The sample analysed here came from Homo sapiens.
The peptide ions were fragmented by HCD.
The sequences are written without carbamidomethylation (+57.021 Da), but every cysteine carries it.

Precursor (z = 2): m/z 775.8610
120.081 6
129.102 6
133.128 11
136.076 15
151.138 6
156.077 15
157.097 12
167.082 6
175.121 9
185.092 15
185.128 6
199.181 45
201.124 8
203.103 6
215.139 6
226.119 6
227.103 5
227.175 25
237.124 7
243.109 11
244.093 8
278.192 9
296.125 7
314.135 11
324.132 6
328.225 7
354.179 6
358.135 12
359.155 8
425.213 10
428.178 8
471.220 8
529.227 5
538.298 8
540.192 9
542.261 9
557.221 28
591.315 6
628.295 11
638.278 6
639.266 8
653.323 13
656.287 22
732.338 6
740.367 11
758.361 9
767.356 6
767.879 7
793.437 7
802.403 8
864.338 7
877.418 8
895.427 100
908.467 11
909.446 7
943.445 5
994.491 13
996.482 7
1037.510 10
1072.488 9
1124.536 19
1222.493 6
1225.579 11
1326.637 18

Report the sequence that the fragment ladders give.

Neutral precursor mass: 1549.707 Da, from m/z 775.8610 at charge 2+.

We read the y series from the C-terminus, starting from water plus a proton (19.018):
y1 156.077: +137.059 = H
y2 243.109: +87.032 = S
y3 358.135: +115.026 = D
y4 471.220: +113.085 = L/I
y5 542.261: +71.041 = A
y 895.427: +353.166 = a gap of unknown composition
y 994.491: +99.064 = V
What is left from the last y ion to MH+: 556.22 = a gap of unknown composition

The b series is read from the N-terminus and starts from a proton (1.007):
b2 185.092: +184.085 = maybe P + S; order not shown
b3 314.135: +129.043 = E
b4 428.178: +114.043 = N
b5 557.221: +129.043 = E
b6 656.287: +99.066 = V

Sequence with mass gaps: <gap 184.085>ENEV<gap 353.166>ALDSH. L = Leu or Ile.

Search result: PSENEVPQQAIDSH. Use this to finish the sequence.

184.085 Da is PS, whose residues add up to 184.085.
353.166 Da is PQQ, whose residues add up to 353.170.
Calculated mass 1549.701 Da; observed 1549.707 Da.

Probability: 99%
What each peak is: 156.077 = y1, 157.097 = a2, 167.082 = b2-H2O, 185.092 = b2, 185.128 = int AI, 226.119 = int PQ, 243.109 = y2, 244.093 = int EN, 296.125 = b3-H2O, 314.135 = b3, 354.179 = int PQQ, 358.135 = y3, 425.213 = int PQQA, 428.178 = b4, 471.220 = y4, 529.227 = a5, 538.298 = int PQQAI, 540.192 = b5-NH3, 542.261 = y5, 557.221 = b5, 628.295 = a6, 638.278 = b6-H2O, 639.266 = b6-NH3, 653.323 = int PQQAID, 656.287 = b6, 877.418 = y8-H2O, 895.427 = y8, 994.491 = y9